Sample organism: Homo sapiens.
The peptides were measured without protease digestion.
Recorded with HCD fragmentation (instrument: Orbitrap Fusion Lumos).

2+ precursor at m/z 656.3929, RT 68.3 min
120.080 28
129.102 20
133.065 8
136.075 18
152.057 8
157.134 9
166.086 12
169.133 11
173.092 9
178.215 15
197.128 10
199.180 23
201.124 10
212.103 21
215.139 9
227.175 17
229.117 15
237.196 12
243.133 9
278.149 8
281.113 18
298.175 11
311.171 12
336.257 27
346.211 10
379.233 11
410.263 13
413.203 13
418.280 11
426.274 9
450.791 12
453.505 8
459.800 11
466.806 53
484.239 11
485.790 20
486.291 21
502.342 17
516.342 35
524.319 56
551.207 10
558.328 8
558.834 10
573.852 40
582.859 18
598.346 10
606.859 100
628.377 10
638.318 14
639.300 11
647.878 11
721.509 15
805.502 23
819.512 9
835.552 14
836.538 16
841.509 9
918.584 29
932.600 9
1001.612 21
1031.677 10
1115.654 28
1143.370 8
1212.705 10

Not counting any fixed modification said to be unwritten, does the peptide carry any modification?
No modifications to list.

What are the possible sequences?
VPNPRIKLIDF
Certainty: 99%

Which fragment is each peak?
  606.86 y10^2
  573.85 b10^2
  516.34 b9^2
  918.58 b8
  120.08 imm. F
  1115.65 y9
  805.50 b7
  199.18 internal-LI-CO
  212.10 internal-PN
  1001.61 y8
  281.11 y2
  227.18 internal-LI
  229.12 internal-ID
  721.51 internal-PRIKLI
  166.09 y1
  450.79 b8-H2O^2
  311.17 b3
  459.80 b8^2
  169.13 a2
  647.88 p-NH3^2
  1031.68 b9
  201.12 internal-ID-CO
  598.35 y10-NH3^2
  558.83 y9^2 isotope
  1212.71 y10
  197.13 b2
  558.33 y9^2